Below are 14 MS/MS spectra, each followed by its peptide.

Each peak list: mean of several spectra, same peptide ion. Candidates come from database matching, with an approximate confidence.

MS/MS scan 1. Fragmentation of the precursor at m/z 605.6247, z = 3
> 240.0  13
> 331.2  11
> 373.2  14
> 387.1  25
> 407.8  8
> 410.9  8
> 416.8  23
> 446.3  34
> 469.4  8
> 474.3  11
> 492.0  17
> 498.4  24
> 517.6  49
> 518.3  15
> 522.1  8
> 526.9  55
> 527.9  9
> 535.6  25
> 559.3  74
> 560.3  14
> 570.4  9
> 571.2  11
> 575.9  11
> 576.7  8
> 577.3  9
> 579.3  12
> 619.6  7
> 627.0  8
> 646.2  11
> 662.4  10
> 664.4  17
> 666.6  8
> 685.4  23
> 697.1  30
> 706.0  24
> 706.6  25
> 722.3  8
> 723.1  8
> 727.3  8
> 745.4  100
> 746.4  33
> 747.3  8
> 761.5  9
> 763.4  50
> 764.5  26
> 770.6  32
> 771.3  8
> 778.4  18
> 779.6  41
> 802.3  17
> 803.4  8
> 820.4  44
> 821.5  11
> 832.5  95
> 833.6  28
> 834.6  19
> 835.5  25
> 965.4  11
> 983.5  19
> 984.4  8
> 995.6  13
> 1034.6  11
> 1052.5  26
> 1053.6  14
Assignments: y6 at 745.4, y7 at 832.5, y5 at 559.3, y9(2+) at 526.9, b7 at 763.4, b8 at 820.4, y14(2+) at 779.6, y4 at 446.3, y6 13C at 746.4, y14-H2O(2+) at 770.6, y7 13C at 833.6, b7 13C at 764.5, y9 or b10-H2O at 1052.5, y13(2+) at 706.0, y8(2+) at 498.4, y7(2+) at 416.8, b12(2+) at 685.4, b9 at 983.5, b14(2+) at 778.4, b6 at 664.4, y5 13C at 560.3, y8 at 995.6, a5 at 579.3, b8 13C at 821.5, b4-H2O at 474.3, b9-H2O at 965.4, y3 at 331.2, y9-H2O at 1034.6, y12(2+) at 662.4, b8(2+) at 410.9, b9 13C at 984.4
Proposed peptides:
#1 EQFSDGVGYSWIDALK, 99%
Modifications: none | Protein: Probable asparagine synthetase [glutamine-hydrolyzing] (asn1, P78753) | Location: 466-481 | Species: Schizosaccharomyces pombe

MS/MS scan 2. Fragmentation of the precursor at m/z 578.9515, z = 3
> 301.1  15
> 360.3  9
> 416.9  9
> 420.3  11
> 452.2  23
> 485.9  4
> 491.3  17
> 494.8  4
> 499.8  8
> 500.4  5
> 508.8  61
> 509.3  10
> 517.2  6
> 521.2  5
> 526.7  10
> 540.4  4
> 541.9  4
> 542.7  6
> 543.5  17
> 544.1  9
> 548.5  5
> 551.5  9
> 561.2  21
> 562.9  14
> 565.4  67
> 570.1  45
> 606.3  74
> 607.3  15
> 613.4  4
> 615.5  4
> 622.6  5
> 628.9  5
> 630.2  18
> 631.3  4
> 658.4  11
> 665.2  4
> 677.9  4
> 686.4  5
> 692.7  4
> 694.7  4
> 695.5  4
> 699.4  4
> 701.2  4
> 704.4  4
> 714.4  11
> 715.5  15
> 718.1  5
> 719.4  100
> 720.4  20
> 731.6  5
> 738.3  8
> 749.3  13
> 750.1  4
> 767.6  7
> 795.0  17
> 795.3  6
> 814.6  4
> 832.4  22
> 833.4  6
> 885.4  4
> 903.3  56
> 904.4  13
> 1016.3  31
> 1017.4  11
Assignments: y6 at 719.4, y5 at 606.3, b10(2+) at 565.4, b9(2+) at 508.8, b8 or y8 at 903.3, b9 at 1016.3, y8(2+) or b8(2+) at 452.2, y7 or b7 at 832.4, y6 13C at 720.4, b5 at 630.2, y4 at 491.3, b14(2+) at 795.0, y5 13C at 607.3, y3 at 420.3, b9 13C at 1017.4, b12(2+) at 658.4, y6(2+) at 360.3, y7(2+) or b7(2+) at 416.9, b9-H2O(2+) at 499.8, b13(2+) at 738.3, b4 at 517.2, y13(2+) at 731.6, b5 13C at 631.3
Proposed peptides:
#1 IC(cam)DQISDAILDAC(cam)LK, 99%
Modifications: carbamidomethylation on C2 and carbamidomethylation on C13 | Protein: S-adenosylmethionine synthase (sam1, O60198) | Location: 20-34 | Species: Schizosaccharomyces pombe

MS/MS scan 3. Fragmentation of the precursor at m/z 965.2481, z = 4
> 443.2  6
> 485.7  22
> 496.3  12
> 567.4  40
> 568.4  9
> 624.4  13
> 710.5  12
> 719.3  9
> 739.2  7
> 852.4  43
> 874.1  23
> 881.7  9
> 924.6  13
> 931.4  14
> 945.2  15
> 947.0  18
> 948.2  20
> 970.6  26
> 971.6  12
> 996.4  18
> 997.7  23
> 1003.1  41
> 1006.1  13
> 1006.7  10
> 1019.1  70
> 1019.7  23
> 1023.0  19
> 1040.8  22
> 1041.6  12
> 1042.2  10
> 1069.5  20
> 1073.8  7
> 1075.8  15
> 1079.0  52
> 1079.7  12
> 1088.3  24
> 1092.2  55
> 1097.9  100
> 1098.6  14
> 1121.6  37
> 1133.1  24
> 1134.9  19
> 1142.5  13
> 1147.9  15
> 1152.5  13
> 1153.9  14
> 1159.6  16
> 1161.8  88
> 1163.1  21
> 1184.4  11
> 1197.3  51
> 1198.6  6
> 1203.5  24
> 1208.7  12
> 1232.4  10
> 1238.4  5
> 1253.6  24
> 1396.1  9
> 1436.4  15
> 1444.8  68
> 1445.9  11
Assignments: y29(3+) at 1097.9, b27(2+) at 1444.8, b21(2+) or y28(3+) at 1079.0, y32(3+) at 1197.3, b9 at 852.4, y26(3+) at 1003.1, b6 at 567.4, y30(3+) at 1121.6, y8 at 970.6, y8(2+) at 485.7, y27(3+) at 1040.8, y9 at 1069.5, b20(2+) at 1023.0, b22(2+) or y31(3+) at 1159.6, b7 at 624.4, y17(2+) at 1006.1, b18(2+) at 924.6, y8 13C at 971.6, y6 at 710.5, b5 at 496.3, b6 13C at 568.4, b8 at 739.2
Proposed peptides:
#1 GLVILAGDISPM(ox)DVISHIPVLC(cam)EDNNVPYLYTVSK, 90%
Modifications: oxidation on M12 and carbamidomethylation on C22 | Protein: H/ACA ribonucleoprotein complex subunit nhp2 (nhp2, Q9P7H0) | Location: 71-105 | Species: Schizosaccharomyces pombe

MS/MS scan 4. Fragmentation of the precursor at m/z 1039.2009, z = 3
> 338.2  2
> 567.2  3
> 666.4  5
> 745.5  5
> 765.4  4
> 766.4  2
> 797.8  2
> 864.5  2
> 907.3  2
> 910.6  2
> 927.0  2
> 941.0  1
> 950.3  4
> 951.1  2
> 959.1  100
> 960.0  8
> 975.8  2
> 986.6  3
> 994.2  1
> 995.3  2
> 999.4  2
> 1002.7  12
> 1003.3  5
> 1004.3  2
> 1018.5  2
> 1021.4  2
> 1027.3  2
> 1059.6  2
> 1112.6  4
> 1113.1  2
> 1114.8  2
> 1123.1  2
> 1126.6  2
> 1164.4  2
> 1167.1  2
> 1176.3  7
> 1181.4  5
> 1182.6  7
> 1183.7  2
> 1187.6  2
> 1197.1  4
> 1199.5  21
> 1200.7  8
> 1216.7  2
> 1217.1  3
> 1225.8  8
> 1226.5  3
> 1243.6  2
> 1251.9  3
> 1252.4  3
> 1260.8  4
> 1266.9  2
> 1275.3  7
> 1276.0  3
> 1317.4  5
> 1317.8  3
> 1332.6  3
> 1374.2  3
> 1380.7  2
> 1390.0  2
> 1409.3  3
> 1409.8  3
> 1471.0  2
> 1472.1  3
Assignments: y16(2+) at 959.1, b11 at 1199.5, y17(2+) at 1002.7, b22(2+) at 1225.8, b11 13C at 1200.7, b11-NH3 at 1182.6, b21(2+) at 1176.3, b23(2+) at 1275.3, y5 at 666.4, y6 at 765.4, y21(2+) at 1260.8, b10 at 1112.6, y4 at 567.2, y24(2+) at 1409.3, b11-NH3 13C at 1183.7, y13(2+) at 797.8, y2 at 338.2, y6 13C at 766.4
Proposed peptides:
#1 ANIALIQFQLSPPKPDM(ox)ENQVVVNDYR, 99%
Modifications: oxidation on M17 | Protein: T-complex protein 1 subunit delta (cct4, P50999) | Location: 233-259 | Species: Schizosaccharomyces pombe

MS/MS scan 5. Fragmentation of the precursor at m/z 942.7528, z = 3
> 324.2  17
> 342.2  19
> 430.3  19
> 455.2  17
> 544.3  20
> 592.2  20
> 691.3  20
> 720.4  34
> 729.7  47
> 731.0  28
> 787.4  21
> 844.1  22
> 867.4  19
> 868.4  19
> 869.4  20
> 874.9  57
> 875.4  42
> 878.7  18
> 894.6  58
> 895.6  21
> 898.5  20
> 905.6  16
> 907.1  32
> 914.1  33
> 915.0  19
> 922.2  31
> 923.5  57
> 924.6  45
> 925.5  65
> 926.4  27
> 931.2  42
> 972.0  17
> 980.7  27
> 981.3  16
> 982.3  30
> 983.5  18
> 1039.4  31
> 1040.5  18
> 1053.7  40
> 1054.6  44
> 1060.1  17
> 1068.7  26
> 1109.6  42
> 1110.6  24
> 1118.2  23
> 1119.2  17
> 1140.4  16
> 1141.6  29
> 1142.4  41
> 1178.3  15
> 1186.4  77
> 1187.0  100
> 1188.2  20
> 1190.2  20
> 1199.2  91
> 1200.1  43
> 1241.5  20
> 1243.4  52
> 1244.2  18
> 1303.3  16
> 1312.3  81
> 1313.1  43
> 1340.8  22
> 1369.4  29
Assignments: y22(2+) at 1187.0, b22(2+) at 1199.2, b24(2+) at 1312.3, y8 at 925.5, y17(2+) at 894.6, y24(3+) at 874.9, y23(2+) at 1243.4, y14(2+) at 729.7, b21(2+) at 1142.4, y10 at 1053.7, b6 at 720.4, b17-H2O(2+) at 914.1, b9 at 1039.4, y9 at 982.3, y19(2+) at 980.7, y8 13C at 926.4, b20(2+) at 1068.7, y21(2+) at 1118.2, b25(2+) at 1340.8, b15(2+) at 844.1, y6 at 691.3, y5 at 544.3, y12 at 1241.5, b22-H2O(2+) at 1190.2, b5 or b16(3+) at 592.2, b7 at 867.4, b3 at 342.2, y4 at 430.3, b9 13C at 1040.5, b3-H2O at 324.2, b4 at 455.2, y11 at 1140.4
Proposed peptides:
#1 GFHIHQFGDNTNGC(cam)TSAGPHFNPEGK, 99%
Modifications: carbamidomethylation on C14 | Protein: Superoxide dismutase [Cu-Zn] (sod1, P28758) | Location: 45-70 | Species: Schizosaccharomyces pombe

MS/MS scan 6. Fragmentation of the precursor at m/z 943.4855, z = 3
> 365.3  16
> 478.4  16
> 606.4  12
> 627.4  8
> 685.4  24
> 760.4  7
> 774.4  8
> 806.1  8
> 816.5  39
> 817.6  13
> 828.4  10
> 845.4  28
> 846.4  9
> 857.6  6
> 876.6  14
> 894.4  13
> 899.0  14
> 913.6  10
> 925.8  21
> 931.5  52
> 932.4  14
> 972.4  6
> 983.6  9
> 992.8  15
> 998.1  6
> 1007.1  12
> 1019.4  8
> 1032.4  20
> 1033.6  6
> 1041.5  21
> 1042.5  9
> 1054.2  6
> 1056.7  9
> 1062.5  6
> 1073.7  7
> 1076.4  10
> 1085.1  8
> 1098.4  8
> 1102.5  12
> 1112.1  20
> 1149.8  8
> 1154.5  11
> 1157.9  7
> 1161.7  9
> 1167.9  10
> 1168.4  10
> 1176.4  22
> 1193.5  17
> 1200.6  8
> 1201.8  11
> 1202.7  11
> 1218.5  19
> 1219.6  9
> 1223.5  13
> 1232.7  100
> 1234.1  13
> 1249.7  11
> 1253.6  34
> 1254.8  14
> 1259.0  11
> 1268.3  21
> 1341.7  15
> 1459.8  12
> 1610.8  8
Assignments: b23(2+) at 1232.7, y8 at 931.5, y7 at 816.5, b12 at 1253.6, b8 at 845.4, b22(2+) at 1176.4, b10 at 1041.5, b24(2+) at 1268.3, y9 at 1032.4, b21(2+) at 1112.1, y11 at 1218.5, y4 at 478.4, y3 at 365.3, b25(2+) at 1341.7, y18(2+) at 992.8, y8 13C at 932.4, b17(2+) at 899.0, y7 13C at 817.6, y16(2+) at 894.4, y5 at 606.4, b19(2+) at 1007.1, y23-H2O(2+) at 1249.7, b11 at 1154.5, y23(2+) or b24-H2O(2+) at 1259.0, b8-NH3 at 828.4, y10 at 1161.7, b10 13C at 1042.5, y18-H2O(2+) at 983.6, b8 13C at 846.4, y11 13C at 1219.6, b15 at 1610.8, y11-H2O at 1200.6, y20(2+) at 1085.1, b7 at 774.4, b15(2+) at 806.1, y9 13C at 1033.6, b19-H2O(2+) at 998.1
Proposed peptides:
#1 ALQISM(ox)NAPVLVDLEGETDPLQIAM(ox)K, 99%
Modifications: oxidation on M6 and oxidation on M25 | Protein: DNA-directed RNA polymerases I, II, and III subunit RPABC2 (rpb6, P36595) | Location: 88-113 | Species: Schizosaccharomyces pombe

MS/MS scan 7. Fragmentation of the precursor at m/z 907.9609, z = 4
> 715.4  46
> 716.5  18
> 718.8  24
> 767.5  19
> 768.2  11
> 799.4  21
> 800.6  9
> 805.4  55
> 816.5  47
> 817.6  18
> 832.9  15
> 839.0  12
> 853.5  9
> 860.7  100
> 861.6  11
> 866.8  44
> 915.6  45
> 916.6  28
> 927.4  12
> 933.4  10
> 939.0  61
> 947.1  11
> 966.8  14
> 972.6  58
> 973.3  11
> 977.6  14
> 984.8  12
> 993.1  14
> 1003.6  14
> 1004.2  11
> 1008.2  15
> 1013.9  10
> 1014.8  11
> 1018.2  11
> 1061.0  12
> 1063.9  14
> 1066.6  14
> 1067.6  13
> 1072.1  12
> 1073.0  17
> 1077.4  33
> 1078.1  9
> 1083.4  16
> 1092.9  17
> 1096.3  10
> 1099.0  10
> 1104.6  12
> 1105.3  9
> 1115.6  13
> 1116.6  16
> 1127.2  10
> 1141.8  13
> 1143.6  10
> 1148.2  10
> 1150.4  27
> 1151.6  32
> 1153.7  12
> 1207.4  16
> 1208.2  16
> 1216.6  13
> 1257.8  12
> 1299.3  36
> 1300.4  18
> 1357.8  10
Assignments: b28(3+) at 972.6, b23(3+) at 805.4, y7 at 816.5, y6 at 715.4, y8 at 915.6, b25-H2O(2+) at 1299.3, b21(2+) at 1077.4, y8 13C at 916.6, y7 13C at 817.6, y6 13C at 716.5, b23(2+) at 1207.4, b20(2+) at 1003.6, y11 at 1216.6, y10 at 1115.6, b24(2+) at 1257.8, y9 at 1014.8, b26(2+) at 1357.8
Proposed peptides:
#1 HNKPGLLSM(ox)ANAGPNTNGSQFFITTVVTPWLDGK, 90%
Modifications: oxidation on M9 | Protein: Peptidyl-prolyl cis-trans isomerase (ppi1, P18253) | Location: 90-123 | Species: Schizosaccharomyces pombe

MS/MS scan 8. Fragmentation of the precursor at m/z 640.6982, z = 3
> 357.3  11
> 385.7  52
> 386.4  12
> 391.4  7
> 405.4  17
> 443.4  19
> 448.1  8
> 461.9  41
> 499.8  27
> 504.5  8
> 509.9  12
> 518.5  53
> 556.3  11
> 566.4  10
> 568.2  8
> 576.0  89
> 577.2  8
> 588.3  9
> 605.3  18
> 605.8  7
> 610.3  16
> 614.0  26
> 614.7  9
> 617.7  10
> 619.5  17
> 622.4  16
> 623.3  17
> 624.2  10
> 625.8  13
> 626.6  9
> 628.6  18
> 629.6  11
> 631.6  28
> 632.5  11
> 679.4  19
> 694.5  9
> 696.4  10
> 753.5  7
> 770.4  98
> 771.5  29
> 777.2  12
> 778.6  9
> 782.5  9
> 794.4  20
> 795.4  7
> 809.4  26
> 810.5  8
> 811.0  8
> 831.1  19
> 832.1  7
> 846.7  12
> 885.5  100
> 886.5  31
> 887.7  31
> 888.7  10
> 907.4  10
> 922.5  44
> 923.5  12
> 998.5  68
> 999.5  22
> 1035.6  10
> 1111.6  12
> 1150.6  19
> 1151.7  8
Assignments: y8 at 885.5, y7 at 770.4, b10(2+) at 576.0, y9 at 998.5, b9(2+) at 518.5, y7(2+) at 385.7, b8 at 922.5, b8(2+) at 461.9, y8 13C at 886.5, y7 13C at 771.5, y9(2+) at 499.8, b7 at 809.4, y9 13C at 999.5, b15(2+) at 831.1, b10 at 1150.6, y8(2+) at 443.4, b7(2+) at 405.4, b8 13C at 923.5, y15(2+) at 846.7, y10 at 1111.6, b3 at 357.3, y10(2+) at 556.3, b6 at 696.4, b9 at 1035.6, y14(2+) at 782.5, b7 13C at 810.5, b10 13C at 1151.7, y7-NH3 at 753.5
Proposed peptides:
#1 DIKPQNLLLDPENGILK, 99%
Modifications: none | Protein: Protein kinase gsk3 (gsk3, Q10452) | Location: 157-173 | Species: Schizosaccharomyces pombe

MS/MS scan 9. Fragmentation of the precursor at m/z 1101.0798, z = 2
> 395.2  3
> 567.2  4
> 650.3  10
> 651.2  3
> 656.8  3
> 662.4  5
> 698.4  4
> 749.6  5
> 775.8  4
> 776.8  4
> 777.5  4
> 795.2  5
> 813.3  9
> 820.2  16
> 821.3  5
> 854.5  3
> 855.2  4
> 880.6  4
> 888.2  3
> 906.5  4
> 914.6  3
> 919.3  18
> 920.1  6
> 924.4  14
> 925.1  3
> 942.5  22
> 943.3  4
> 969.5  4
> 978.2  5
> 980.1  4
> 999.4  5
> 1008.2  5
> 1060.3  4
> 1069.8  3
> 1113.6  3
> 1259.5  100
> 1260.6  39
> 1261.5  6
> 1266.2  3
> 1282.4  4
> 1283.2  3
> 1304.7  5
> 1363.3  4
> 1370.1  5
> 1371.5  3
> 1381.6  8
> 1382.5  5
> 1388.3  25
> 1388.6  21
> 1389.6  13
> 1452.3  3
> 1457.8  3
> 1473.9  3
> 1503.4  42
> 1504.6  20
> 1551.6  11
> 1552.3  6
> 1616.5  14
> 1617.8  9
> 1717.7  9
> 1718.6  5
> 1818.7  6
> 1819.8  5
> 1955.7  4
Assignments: y12 at 1259.5, y14 at 1503.4, y12 13C at 1260.6, y13 at 1388.3, b9 at 942.5, y14 13C at 1504.6, y9 at 919.3, y8 at 820.2, b9-H2O at 924.4, y15 at 1616.5, b15 at 1551.6, y6 at 650.3, y16 at 1717.7, b8 at 813.3, b13 at 1381.6, y17 at 1818.7, b8-H2O at 795.2, y8 13C at 821.3, y17 13C at 1819.8, y16 13C at 1718.6, b13 13C at 1382.5, b12 at 1282.4, b7 at 698.4, b19 at 1955.7, b6-H2O at 567.2, y6 13C at 651.2, y13-NH3 at 1371.5
Proposed peptides:
#1 APTITTLDEPGWVAVSSMVVK, 99%
Modifications: none | Protein: ATP phosphoribosyltransferase (his1, P40373) | Location: 262-282 | Species: Schizosaccharomyces pombe

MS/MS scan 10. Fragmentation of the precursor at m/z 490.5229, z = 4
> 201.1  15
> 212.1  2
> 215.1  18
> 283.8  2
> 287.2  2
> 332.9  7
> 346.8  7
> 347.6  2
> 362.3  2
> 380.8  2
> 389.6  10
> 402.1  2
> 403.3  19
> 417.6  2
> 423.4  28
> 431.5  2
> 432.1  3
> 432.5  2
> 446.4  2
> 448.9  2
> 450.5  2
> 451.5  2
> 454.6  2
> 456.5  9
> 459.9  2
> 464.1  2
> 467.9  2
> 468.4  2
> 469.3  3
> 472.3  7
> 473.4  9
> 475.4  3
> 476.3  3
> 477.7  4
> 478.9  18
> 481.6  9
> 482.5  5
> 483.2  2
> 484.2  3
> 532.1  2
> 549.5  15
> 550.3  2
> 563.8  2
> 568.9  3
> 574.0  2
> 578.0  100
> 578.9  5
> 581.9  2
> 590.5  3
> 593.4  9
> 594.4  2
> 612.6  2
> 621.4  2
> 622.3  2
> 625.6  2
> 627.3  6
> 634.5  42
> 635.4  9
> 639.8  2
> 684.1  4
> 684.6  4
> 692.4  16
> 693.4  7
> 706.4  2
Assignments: y12(2+) at 578.0, y13(2+) at 634.5, y13(3+) at 423.4, b7(2+) at 403.3, b6 at 692.4, y11(2+) at 549.5, b5 at 593.4, y14(3+) at 456.5, b6 13C at 693.4, b5 13C at 594.4
Proposed peptides:
#1 FKAFVVIGDSDGHVGLGIK, 90%
Modifications: none | Protein: Small ribosomal subunit protein uS5 (rps2, O74892) | Location: 97-115 | Species: Schizosaccharomyces pombe

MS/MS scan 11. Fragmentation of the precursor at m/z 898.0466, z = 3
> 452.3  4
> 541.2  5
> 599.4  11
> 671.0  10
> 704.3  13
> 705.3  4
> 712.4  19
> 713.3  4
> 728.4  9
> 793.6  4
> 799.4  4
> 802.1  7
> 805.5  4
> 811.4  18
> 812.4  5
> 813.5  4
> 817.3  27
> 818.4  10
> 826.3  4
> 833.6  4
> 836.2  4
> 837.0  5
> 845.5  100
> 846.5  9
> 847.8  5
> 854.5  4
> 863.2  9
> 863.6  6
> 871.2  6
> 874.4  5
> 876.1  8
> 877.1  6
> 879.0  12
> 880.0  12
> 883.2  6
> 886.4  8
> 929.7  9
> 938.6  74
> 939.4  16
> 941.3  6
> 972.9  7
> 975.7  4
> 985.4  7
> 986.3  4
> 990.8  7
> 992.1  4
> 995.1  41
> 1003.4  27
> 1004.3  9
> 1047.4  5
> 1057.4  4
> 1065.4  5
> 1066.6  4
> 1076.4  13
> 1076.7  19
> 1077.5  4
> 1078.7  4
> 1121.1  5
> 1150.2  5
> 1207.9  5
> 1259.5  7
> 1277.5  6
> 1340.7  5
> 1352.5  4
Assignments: y14(2+) at 845.5, y16(2+) at 938.6, y17(2+) at 995.1, b6 at 817.3, b8 at 1003.4, y18(2+) at 1076.7, y5 at 712.4, y6 at 811.4, b5 at 704.3, y4 at 599.4, y11(2+) at 671.0, y12(2+) at 728.4, b8 13C at 1004.3, b21(2+) at 1259.5, b8-H2O at 985.4, y13(2+) at 802.1, y19(2+) at 1150.2, y6 13C at 812.4, b19(2+) at 1121.1, b4 at 541.2, y11 at 1340.7, b7 at 874.4, b8-H2O 13C at 986.3, b11 at 1352.5, b6-H2O at 799.4, b5 13C at 705.3, y5 13C at 713.3, y3 at 452.3
Proposed peptides:
#1 DYDFYIGESM(ox)DPDAM(ox)VVLM(ox)NYR, 99%
Modifications: oxidation on M10, oxidation on M15 and oxidation on M19 | Protein: Translationally-controlled tumor protein homolog (p23fy, Q10344) | Location: 127-148 | Species: Schizosaccharomyces pombe

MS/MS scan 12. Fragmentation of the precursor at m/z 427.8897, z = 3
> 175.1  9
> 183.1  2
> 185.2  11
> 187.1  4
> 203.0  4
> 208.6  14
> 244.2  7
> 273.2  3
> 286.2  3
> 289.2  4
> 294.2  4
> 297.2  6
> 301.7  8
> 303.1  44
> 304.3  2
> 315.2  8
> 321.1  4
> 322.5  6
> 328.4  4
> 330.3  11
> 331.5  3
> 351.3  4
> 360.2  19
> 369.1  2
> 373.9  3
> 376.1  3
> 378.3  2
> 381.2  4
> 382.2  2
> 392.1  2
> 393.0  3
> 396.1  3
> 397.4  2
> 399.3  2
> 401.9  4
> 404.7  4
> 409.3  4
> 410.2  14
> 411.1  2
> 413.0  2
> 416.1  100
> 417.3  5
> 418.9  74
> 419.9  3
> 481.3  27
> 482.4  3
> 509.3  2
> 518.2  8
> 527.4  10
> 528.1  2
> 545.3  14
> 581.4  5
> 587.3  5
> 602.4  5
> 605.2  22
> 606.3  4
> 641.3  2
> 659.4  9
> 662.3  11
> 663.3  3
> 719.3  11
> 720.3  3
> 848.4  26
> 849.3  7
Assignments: y3 at 416.1, y2 at 303.1, b10-H2O(2+) at 481.3, b9-H2O at 848.4, b6-H2O at 605.2, b8-H2O(2+) at 360.2, y4 at 545.3, y3(2+) at 208.6, b7-H2O at 662.3, b8-H2O at 719.3, y6(2+) at 330.3, y10(2+) at 527.4, y6 at 659.4, y1 at 175.1, b5-H2O or y10-H2O(2+) at 518.2, y5(2+) at 301.7, b9-H2O 13C at 849.3, y3 13C at 417.3, y5 at 602.4, b6-H2O 13C at 606.3, b7-H2O 13C at 663.3, b8-H2O 13C at 720.3
Proposed peptides:
#1 EVGHLSGGELQR, 99%
Modifications: none | Protein: Translation initiation factor rli1 (rli1, O60102) | Location: 216-227 | Species: Schizosaccharomyces pombe

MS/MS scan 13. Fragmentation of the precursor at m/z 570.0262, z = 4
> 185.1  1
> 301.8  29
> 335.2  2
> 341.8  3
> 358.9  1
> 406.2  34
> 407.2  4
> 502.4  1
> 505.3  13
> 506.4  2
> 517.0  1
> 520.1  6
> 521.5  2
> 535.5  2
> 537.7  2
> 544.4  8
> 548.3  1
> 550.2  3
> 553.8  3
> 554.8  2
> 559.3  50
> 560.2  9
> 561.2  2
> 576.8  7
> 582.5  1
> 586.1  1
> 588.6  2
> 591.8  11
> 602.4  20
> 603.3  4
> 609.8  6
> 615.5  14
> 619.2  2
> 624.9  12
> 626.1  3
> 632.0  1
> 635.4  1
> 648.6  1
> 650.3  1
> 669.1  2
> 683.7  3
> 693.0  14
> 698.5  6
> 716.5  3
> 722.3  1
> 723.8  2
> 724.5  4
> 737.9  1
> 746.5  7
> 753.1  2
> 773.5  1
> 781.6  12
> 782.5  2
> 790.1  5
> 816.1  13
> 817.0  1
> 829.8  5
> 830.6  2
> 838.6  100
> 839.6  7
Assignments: b17(2+) at 838.6, b17(3+) at 559.3, y3 at 406.2, y5(2+) at 301.8, y5 at 602.4, y4 at 505.3, b19(3+) at 624.9, b16(2+) at 781.6, b14(2+) at 724.5, y5 13C at 603.3, y3 13C at 407.2, y6 at 716.5, b15(2+) at 753.1, y4 13C at 506.4
Proposed peptides:
#1 IAAEIHPGEHGSTFGGNPVAC(cam)R, 99%
Modifications: carbamidomethylation on C21 | Protein: Probable acetylornithine aminotransferase, mitochondrial (arg1, O74548) | Location: 311-332 | Species: Schizosaccharomyces pombe

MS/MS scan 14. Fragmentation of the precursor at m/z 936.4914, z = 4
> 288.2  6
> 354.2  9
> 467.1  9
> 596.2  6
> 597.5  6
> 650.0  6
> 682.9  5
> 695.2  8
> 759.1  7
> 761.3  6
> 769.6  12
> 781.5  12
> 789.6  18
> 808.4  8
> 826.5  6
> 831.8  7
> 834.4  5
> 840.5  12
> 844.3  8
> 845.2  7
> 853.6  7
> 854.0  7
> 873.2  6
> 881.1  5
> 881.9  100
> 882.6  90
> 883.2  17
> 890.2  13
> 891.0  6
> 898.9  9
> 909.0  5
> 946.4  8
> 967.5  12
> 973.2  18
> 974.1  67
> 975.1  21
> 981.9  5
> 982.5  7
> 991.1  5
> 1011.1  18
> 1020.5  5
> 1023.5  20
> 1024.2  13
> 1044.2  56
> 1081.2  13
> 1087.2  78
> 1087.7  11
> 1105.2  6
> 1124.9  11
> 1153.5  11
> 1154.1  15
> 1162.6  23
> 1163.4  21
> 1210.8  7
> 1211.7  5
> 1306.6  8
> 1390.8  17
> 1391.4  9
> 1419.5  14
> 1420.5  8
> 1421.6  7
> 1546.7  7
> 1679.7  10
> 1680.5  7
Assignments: y16(2+) at 881.9, y29(3+) at 1087.2, y18(2+) at 974.1, y28(3+) at 1044.2, b21(2+) at 1162.6, y19(2+) at 1023.5, y26(3+) at 973.2, y14(2+) at 789.6, y25(2+) at 1390.8, y21(3+) at 769.6, y6 at 781.5, y30(3+) at 1124.9, y21(2+) or b21-H2O(2+) at 1153.5, b14-H2O at 1679.7, b4-H2O at 467.1, b3-H2O at 354.2, b15(2+) at 898.9, b8-NH3 or b16-H2O(2+) at 946.4, b7-H2O at 808.4, y11 at 1306.6, b6-H2O at 695.2, y15(2+) at 853.6, b14-H2O 13C at 1680.5, b5-H2O at 596.2, b7 at 826.5, y20(2+) at 1105.2, y16-H2O(2+) at 873.2, y18(3+) at 650.0, y2 at 288.2, y19(3+) at 682.9, b17-H2O(2+) at 981.9, b17(2+) at 991.1
Proposed peptides:
#1 EQNLEVIHPFDDPYVIAGQGTIGLEILHQIDLR, 99%
Modifications: none | Protein: Threonine dehydratase, mitochondrial (SPBC1677.03c, O94634) | Location: 230-262 | Species: Schizosaccharomyces pombe

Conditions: Sample from Schizosaccharomyces pombe. Peptide fragmentation: CID. Expect fragment mass errors of up to 0.5 m/z.